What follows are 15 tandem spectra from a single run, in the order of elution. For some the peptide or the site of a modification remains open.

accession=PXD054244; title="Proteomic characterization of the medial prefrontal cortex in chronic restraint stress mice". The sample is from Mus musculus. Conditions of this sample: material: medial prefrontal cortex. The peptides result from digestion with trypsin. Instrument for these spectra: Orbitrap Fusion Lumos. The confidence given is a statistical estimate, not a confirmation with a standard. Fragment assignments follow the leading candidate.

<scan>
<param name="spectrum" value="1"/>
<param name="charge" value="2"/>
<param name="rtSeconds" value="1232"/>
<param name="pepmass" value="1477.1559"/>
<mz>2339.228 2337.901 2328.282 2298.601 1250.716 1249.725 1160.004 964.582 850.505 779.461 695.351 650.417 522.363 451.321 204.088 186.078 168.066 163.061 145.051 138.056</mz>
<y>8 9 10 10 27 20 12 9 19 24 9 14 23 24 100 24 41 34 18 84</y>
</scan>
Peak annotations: nothing assigned
Peptide call: unknown

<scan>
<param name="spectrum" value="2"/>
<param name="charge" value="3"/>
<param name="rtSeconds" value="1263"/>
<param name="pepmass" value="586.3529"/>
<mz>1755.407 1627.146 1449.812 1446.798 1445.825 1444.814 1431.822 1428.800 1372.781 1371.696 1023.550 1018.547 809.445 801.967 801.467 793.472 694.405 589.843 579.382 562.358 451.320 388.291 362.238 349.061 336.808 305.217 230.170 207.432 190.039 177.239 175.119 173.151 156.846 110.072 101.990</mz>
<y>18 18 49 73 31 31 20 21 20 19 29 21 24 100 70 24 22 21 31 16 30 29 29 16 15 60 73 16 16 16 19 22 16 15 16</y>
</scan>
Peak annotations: 305.217 = intact tag, 579.382 = y2, 451.320 = y1, 362.238 = b1, 809.445 = y4, 694.405 = y3, 589.843 = b6++, 562.358 = y2-NH3
Peptide call: [TMTpro]-GPGK[TMTpro]DDQK[TMTpro] (0.95)

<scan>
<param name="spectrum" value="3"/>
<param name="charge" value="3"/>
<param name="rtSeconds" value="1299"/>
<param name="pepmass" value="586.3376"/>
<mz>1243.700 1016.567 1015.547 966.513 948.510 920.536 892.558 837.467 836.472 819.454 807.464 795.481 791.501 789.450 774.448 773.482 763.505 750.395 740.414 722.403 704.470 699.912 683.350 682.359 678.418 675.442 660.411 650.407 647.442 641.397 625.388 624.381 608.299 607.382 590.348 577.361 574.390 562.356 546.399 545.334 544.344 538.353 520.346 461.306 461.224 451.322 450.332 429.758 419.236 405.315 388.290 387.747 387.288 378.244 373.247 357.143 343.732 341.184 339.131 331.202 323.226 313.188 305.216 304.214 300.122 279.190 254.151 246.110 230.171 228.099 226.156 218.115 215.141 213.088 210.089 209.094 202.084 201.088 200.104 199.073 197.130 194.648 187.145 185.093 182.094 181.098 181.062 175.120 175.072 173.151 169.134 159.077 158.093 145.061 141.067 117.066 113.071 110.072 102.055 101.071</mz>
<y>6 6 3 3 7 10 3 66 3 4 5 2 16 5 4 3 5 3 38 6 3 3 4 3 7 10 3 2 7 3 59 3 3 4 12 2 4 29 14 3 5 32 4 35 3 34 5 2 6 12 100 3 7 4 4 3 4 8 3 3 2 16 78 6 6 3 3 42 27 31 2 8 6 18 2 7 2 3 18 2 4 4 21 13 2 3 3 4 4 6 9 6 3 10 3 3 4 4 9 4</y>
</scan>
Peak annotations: nothing assigned
Peptide call: not identified

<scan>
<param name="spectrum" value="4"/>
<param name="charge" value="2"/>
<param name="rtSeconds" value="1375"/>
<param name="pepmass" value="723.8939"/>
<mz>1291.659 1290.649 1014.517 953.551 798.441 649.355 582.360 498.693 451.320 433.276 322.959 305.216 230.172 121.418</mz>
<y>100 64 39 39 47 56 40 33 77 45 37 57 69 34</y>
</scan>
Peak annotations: 451.320 = y1, 305.216 = intact tag, 649.355 = b3, 798.441 = y4, 433.276 = b1, 582.360 = y2, 1014.517 = y6
Peptide call: [TMTpro]-QTDSEMK[TMTpro] (0.75) or something else (0.25)

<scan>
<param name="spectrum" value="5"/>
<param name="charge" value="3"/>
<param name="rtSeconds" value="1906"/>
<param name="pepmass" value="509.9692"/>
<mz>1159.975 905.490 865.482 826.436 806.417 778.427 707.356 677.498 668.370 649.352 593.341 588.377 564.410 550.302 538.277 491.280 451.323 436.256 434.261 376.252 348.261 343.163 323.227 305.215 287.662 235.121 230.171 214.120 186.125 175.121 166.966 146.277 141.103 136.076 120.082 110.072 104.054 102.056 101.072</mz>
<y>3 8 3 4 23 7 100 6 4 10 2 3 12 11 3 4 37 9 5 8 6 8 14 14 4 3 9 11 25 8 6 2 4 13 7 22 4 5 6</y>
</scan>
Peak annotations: nothing assigned
Peptide call: no peptide assigned

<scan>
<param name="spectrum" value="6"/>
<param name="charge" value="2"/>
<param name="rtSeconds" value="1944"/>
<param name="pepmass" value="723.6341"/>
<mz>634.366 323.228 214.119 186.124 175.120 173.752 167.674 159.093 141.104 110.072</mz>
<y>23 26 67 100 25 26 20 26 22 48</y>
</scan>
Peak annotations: nothing assigned
Peptide call: not identified

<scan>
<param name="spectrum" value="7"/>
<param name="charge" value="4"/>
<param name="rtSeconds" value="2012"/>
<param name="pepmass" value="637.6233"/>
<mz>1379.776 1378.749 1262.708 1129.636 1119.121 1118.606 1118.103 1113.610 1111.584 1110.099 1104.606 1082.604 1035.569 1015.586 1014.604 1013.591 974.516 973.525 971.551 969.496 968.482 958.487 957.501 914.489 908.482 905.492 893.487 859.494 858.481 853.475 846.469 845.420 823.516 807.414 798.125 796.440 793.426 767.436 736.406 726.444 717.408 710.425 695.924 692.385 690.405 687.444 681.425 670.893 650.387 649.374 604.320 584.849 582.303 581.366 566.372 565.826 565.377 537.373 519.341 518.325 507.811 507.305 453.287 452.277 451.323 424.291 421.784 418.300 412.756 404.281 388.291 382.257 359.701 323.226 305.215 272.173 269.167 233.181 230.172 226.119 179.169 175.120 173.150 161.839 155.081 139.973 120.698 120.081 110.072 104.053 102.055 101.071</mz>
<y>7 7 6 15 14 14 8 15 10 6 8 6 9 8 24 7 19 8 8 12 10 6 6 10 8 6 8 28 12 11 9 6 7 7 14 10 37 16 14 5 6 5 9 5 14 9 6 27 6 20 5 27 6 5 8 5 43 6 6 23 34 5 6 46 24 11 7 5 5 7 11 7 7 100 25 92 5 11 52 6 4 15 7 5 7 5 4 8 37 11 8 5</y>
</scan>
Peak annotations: nothing assigned
Peptide call: no confident match

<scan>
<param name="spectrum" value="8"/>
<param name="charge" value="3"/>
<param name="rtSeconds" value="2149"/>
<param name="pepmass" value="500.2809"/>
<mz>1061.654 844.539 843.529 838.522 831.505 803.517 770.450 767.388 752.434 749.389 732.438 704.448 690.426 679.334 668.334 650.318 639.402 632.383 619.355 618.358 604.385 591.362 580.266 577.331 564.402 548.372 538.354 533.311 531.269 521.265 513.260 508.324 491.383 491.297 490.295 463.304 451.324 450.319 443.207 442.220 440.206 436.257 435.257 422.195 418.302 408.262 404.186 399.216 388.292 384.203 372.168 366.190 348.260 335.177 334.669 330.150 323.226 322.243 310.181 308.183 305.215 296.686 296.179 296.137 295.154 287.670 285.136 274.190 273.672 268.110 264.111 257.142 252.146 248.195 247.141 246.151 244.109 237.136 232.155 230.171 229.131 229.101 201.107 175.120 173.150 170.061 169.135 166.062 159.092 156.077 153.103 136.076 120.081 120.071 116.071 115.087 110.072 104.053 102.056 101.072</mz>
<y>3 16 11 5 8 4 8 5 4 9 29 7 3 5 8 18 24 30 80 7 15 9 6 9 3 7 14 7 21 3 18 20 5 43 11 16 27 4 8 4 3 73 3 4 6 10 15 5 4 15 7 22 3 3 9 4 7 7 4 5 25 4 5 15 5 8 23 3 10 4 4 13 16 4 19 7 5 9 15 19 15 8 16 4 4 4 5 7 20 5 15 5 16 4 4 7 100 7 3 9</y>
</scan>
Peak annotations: nothing assigned
Peptide call: unidentified

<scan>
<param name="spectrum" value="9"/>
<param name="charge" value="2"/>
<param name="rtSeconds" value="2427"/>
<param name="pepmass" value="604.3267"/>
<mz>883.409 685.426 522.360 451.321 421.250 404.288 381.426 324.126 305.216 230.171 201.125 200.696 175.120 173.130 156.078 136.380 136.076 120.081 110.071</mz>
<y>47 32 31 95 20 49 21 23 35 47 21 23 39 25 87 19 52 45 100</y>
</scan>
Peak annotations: nothing assigned
Peptide call: no peptide assigned

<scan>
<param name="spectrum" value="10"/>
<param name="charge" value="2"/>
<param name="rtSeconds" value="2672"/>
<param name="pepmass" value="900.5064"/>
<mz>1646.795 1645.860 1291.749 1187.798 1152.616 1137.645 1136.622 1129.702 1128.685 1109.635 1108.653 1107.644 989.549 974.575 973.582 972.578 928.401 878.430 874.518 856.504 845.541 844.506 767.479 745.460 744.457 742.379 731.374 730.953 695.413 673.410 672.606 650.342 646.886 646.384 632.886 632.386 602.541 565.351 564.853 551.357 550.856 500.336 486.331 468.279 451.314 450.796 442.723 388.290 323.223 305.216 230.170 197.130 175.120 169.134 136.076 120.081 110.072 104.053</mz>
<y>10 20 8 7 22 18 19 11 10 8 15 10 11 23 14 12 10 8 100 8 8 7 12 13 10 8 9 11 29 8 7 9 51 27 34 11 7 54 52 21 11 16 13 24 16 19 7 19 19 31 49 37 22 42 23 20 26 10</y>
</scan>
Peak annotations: nothing assigned
Peptide call: none found

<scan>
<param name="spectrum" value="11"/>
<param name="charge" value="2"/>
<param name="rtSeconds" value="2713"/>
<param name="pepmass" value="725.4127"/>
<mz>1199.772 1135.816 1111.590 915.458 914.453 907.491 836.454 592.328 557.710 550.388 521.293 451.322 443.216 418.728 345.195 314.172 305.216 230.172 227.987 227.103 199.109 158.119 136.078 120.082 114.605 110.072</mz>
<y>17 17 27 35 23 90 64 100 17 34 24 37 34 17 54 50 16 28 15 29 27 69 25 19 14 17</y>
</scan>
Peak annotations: nothing assigned
Peptide call: unknown

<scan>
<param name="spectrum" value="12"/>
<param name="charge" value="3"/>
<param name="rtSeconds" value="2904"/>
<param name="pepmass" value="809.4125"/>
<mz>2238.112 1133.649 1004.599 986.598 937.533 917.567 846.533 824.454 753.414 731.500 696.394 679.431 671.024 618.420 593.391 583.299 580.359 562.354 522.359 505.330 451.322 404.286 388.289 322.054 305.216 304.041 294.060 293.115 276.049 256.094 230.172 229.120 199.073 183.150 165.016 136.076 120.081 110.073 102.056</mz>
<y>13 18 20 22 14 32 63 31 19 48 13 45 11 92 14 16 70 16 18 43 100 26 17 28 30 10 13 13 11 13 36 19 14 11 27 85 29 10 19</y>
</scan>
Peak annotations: 451.322 = y1, 618.420 = b3, 580.359 = y2, 505.330 = b2, 305.216 = intact tag, 404.286 = b1, 102.056 = imm(E), 562.354 = y2-H2O
Peptide call: [TMTpro]-VTLADEEAPM[Oxidation]EPENEK[TMTpro] (0.30) or something else (0.70)

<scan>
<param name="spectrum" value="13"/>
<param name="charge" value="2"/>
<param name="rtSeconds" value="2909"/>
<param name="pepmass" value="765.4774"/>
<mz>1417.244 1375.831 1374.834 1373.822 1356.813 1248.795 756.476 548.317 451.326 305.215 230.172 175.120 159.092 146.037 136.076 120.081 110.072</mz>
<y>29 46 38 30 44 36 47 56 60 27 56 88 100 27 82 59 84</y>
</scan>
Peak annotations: nothing assigned
Peptide call: unassigned

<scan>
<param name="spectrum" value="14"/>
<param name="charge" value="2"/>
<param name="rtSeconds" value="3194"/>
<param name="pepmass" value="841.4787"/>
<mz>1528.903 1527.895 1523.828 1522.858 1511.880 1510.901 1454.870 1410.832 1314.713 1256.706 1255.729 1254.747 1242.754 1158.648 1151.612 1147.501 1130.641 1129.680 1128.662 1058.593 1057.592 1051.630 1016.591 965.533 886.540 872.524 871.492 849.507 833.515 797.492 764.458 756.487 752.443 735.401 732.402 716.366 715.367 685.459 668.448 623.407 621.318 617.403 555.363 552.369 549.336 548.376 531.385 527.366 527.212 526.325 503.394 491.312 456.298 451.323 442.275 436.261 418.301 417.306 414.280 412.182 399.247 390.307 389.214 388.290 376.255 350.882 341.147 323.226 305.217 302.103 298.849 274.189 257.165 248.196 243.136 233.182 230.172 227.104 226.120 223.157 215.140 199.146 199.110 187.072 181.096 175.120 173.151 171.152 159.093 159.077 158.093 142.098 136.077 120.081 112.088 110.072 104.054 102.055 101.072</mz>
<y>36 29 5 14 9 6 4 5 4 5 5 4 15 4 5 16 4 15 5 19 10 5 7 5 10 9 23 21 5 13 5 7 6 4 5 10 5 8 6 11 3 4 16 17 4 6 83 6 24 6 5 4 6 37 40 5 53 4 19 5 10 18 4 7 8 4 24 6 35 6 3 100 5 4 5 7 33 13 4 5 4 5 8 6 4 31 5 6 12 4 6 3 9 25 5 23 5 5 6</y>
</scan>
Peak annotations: nothing assigned
Peptide call: not identified

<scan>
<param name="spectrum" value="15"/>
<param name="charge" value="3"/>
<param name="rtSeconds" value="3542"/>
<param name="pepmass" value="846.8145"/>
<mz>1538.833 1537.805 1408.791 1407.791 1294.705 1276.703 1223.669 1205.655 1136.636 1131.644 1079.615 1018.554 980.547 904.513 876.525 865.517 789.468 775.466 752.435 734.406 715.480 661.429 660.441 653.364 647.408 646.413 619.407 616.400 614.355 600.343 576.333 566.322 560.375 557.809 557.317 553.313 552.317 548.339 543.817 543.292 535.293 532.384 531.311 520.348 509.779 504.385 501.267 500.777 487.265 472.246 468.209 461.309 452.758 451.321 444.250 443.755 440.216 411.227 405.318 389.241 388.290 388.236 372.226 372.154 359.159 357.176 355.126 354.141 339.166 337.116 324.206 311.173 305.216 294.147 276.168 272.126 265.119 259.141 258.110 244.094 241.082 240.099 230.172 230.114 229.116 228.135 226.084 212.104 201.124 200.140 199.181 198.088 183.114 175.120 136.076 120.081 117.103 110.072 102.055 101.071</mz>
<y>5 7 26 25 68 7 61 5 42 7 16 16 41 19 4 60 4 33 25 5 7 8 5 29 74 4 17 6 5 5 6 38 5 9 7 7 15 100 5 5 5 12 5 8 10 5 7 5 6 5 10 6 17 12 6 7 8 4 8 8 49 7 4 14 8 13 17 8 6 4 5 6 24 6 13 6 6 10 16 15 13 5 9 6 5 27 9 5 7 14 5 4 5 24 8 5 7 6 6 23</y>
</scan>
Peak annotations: nothing assigned
Peptide call: no peptide assigned